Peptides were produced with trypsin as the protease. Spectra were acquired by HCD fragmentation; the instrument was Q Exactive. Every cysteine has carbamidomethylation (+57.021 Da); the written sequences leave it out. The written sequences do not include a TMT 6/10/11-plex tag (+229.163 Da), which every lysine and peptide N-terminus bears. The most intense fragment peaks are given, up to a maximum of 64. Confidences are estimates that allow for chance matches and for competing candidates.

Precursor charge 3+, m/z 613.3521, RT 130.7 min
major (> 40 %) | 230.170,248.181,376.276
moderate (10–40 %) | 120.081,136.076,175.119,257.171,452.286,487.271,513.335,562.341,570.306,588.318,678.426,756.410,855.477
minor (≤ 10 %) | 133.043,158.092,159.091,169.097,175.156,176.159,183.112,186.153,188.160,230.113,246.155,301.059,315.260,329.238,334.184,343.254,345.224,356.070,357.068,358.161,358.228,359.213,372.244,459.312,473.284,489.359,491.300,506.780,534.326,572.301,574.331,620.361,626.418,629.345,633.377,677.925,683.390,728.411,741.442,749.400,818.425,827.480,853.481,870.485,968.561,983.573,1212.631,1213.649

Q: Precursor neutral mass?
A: A neutral mass of 1837.034 Da follows from (m/z − 1.00728) × 3.

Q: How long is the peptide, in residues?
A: Its length is 12 residues.

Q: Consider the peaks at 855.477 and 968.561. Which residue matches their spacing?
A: The gap is 113.084, which matches leucine or isoleucine (L/I), residue mass 113.084.

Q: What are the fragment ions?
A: 230.170 -> whole tag, 257.171 -> y2^2, 358.161 -> int(LED), 358.228 -> b1, 376.276 -> y1, 487.271 -> b2, 513.335 -> y2, 570.306 -> b3-H2O, 588.318 -> b3, 626.418 -> y3, 728.411 -> a5, 741.442 -> y4, 756.410 -> b5, 827.480 -> a6, 855.477 -> b6, 870.485 -> y5, 968.561 -> b7, 983.573 -> y6, 1212.631 -> b9

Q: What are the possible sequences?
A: QETPAVLEDLHK (99%)

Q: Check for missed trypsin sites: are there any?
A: No missed sites.

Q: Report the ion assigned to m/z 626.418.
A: The m/z 626.418 peak is y3, meaning the last 3 residues (LHK), charge 1+.